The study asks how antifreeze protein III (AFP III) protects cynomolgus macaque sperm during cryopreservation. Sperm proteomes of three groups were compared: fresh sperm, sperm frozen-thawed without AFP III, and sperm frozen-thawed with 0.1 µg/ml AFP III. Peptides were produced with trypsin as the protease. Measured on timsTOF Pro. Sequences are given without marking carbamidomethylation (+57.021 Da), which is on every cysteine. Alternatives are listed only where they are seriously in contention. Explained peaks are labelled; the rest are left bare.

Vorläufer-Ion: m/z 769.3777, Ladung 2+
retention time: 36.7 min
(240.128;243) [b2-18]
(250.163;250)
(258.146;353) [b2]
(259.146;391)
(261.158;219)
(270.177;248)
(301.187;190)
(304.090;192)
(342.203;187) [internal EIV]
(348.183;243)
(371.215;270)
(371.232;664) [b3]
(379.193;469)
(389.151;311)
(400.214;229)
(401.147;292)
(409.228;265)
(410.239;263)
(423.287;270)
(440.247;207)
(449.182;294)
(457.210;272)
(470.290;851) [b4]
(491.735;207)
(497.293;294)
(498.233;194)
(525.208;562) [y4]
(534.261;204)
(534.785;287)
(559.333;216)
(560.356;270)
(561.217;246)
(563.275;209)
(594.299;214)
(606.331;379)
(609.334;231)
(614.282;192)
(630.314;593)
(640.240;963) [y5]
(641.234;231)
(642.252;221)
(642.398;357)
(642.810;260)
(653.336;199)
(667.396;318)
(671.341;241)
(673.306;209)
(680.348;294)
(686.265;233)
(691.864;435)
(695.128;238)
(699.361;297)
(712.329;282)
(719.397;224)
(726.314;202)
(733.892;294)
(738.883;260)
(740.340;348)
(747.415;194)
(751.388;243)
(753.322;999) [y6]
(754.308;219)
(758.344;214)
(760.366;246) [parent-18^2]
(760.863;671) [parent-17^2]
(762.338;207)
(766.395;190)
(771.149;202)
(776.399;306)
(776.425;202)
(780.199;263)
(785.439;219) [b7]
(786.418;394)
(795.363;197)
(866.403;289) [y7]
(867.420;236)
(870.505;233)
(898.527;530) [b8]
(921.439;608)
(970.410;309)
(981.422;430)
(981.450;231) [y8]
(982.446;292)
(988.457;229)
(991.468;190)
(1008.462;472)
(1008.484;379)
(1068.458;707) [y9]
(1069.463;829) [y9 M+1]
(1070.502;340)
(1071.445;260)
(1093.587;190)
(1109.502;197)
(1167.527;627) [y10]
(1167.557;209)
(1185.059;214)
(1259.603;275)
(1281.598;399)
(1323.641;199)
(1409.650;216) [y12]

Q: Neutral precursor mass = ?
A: 1536.741 Da, obtained as 2 × (m/z − 1.00728).

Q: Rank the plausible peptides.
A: KEIVSDLIDSCMK - confident, 99%

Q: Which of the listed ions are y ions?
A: y4, y5, y6, y7, y8, y9, y10 and y12.

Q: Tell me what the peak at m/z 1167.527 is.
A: m/z 1167.527 is y10: the last 10 residues (VSDLIDSCMK), charge 1+.

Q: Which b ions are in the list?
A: b2, b3, b4, b7 and b8.

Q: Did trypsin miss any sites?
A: Cleavage did not occur after K1; the total is 1.